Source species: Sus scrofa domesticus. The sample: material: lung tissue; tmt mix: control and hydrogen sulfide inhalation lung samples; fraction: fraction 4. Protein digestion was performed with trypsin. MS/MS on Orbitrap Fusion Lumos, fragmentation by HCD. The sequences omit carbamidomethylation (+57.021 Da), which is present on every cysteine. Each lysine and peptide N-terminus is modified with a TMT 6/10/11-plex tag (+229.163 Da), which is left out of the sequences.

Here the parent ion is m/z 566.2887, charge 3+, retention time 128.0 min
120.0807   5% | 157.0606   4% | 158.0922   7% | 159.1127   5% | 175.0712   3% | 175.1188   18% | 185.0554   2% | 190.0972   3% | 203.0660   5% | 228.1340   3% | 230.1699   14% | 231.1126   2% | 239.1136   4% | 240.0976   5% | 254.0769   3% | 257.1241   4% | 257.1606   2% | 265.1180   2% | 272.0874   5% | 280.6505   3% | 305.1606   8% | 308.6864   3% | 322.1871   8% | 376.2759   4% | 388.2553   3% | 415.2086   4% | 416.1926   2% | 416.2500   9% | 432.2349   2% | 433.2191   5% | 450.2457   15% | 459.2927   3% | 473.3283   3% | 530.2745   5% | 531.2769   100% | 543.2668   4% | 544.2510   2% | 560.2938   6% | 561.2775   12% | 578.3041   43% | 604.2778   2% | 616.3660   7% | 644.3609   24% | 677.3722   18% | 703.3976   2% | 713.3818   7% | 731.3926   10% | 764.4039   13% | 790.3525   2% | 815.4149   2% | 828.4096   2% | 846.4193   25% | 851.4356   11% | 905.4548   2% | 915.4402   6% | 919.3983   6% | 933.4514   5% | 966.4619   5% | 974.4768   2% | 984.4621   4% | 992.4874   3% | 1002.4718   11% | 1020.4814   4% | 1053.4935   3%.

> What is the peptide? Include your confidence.
  WDISDSSVQQFR | very high

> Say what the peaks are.
ion	m/z
y1	175.1188
y2	322.1871
y3	450.2457
y4	578.3041
y5	677.3722
y6	764.4039
y7	851.4356
y8	966.4619
y9	1053.4935
b1	416.2500
b2	531.2769
b3	644.3609
b4	731.3926
b5	846.4193
b6	933.4514
b7	1020.4814
y1-NH3	158.0922
y2-NH3	305.1606
y3-H2O	432.2349
y3-NH3	433.2191
y4-H2O	560.2938
y4-NH3	561.2775
b4-H2O	713.3818
b5-H2O	828.4096
b6-H2O	915.4402
b7-H2O	1002.4718
a1	388.2553
a3	616.3660
a4	703.3976
a6	905.4548
a7	992.4874
internal SS-H2O	157.0606
internal SS	175.0712
internal SD-H2O	185.0554
internal SD	203.0660
internal VQ	228.1340
internal QQ	257.1241
imm(F)	120.0807
cleaved tag	230.1699

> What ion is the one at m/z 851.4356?
The annotation at m/z 851.4356 is y7, which stands for the last 7 residues (SSVQQFR), charge 1+.

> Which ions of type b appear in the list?
b1, b2, b3, b4, b5, b6 and b7.

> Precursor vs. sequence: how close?
The mass error is +1.4 ppm, as the calculated m/z is 566.2879.

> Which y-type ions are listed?
y1, y2, y3, y4, y5, y6, y7, y8 and y9.